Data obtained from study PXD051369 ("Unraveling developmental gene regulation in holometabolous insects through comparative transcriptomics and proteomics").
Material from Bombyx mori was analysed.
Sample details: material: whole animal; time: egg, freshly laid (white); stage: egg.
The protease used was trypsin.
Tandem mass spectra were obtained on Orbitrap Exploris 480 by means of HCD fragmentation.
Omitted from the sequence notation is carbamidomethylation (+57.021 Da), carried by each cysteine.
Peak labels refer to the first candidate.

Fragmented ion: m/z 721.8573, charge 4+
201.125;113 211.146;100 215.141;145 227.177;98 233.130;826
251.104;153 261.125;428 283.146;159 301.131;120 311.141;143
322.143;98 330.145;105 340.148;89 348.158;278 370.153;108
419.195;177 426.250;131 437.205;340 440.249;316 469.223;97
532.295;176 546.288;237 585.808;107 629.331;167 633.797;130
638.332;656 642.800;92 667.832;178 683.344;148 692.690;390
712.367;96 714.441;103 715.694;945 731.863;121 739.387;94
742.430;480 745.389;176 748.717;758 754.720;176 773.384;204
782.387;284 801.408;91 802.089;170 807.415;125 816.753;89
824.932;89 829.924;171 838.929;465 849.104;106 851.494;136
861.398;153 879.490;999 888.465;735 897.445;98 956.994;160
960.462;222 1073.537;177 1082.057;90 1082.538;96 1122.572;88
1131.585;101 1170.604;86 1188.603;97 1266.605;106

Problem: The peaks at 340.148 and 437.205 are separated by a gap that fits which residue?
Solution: It works out to 97.057, which fits proline (P) (residue mass 97.053).

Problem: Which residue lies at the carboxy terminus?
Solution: A, that is, alanine.

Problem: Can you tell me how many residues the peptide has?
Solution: Its length is 24 residues.

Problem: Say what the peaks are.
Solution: 340.148 is y3 | 437.205 is y4 | 897.445 is y15²⁺ | 532.295 is b4 | 742.430 is b6 | 879.490 is b7 | 440.249 is b7²⁺ | 546.288 is b9²⁺ | 667.832 is b11²⁺ | 731.863 is b12²⁺ | 782.387 is b13²⁺ | 838.929 is b14²⁺ | 888.465 is b15²⁺ | 956.994 is b16²⁺ | 638.332 is b16³⁺ | 692.690 is b17³⁺ | 1082.057 is b18²⁺ | 1131.585 is b19²⁺ | 754.720 is b19³⁺ | 816.753 is b20³⁺ | 849.104 is b21³⁺ | 322.143 is y3-H2O | 419.195 is y4-H2O | 773.384 is b13-H2O²⁺ | 829.924 is b14-H2O²⁺ | 1073.537 is b18-NH3²⁺ | 1122.572 is b19-H2O²⁺ | 851.494 is a7 | 211.146 is int. PL | 215.141 is int. TL | 233.130 is int. PY-CO | 251.104 is int. YS | 261.125 is int. PY | 301.131 is int. HY | 330.145 is int. PYS-H2O | 348.158 is int. PYS

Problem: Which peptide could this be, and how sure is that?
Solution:
1. FRVEPLHPDQDQTLVHYSVWPYSA (very high)

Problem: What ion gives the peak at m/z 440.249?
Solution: m/z 440.249 is b7²⁺: the first 7 residues (FRVEPLH), charge 2+.

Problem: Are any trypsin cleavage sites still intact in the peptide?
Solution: 1, C-terminal to R2.

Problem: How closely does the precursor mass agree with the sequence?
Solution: Computed m/z 721.8568, giving +0.7 ppm error.

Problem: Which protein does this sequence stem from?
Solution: Vitellogenin (VG, Q27309), residues 1031 to 1054 (not unique: other genes encoding it, 1).